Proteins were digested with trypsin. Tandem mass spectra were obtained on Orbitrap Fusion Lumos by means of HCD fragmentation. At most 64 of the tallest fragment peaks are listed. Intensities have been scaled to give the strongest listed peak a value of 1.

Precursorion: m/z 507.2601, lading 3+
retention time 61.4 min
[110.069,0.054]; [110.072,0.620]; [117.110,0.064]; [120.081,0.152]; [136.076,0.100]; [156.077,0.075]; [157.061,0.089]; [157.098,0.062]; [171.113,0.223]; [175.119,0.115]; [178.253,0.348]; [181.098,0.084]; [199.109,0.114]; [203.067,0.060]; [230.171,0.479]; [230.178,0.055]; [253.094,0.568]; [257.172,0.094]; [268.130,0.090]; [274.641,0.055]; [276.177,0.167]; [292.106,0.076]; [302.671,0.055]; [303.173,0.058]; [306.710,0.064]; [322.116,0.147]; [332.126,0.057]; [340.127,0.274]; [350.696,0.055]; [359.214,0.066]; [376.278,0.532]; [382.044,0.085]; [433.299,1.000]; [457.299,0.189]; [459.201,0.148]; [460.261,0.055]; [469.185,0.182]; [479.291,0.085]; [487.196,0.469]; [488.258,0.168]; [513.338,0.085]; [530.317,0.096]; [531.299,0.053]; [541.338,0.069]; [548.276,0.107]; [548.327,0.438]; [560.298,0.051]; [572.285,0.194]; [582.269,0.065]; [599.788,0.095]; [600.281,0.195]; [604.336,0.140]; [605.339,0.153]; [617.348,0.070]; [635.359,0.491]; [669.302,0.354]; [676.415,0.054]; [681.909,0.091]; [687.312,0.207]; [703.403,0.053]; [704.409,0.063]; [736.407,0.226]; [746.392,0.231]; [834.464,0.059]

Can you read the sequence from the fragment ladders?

Charge 3+ and m/z 507.2601 put the neutral mass of the precursor at 1518.758 Da.

From the C-terminus, the y series, with water plus one proton (19.018) as its origin:
y1 376.278: +357.260 = K(+229.16)
y2 433.299: +57.021 = G
y3 548.327: +115.028 = D
y4 635.359: +87.032 = S
y5 736.407: +101.048 = T
The last y ion falls 783.36 short of MH+, which corresponds to an unread stretch

Beginning at a proton (1.007), read the b ions from the N-terminus:
b2 253.094: +252.087 = a gap (could be D + H, in either order)
b3 340.127: +87.033 = S
b4 487.196: +147.069 = F
b5 600.281: +113.085 = L/I
b6 687.312: +87.031 = S

The complement of y 736.407 lies 97.05 from b 687.312: P

From these steps alone: <gap 252.087>SFLSPTSDGK[TMT6plex]. I and L are not distinguished.

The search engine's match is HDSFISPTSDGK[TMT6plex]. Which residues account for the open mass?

252.087 = HD (calculated 252.086)
Calculated mass 1518.752 Da; observed 1518.758 Da.

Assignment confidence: confident
Ions assigned: 433.299 [y2] | 110.072 [imm(H)] | 253.094 [b2] | 376.278 [y1] | 635.359 [y4] | 230.171 [tag ion] | 487.196 [b4] | 548.327 [y3] | 669.302 [b6-H2O] | 340.127 [b3] | 736.407 [y5] | 171.113 [internal-PT-CO] | 687.312 [b6] | 600.281 [b5] | 572.285 [a5] | 469.185 [b4-H2O] | 120.081 [imm(F)] | 459.201 [a4] | 322.116 [b3-H2O] | 199.109 [internal-PT] | 530.317 [y3-H2O] | 181.098 [internal-PT-H2O] | 617.348 [y4-H2O] | 582.269 [b5-H2O] | 203.067 [internal-DS] | 531.299 [y3-NH3]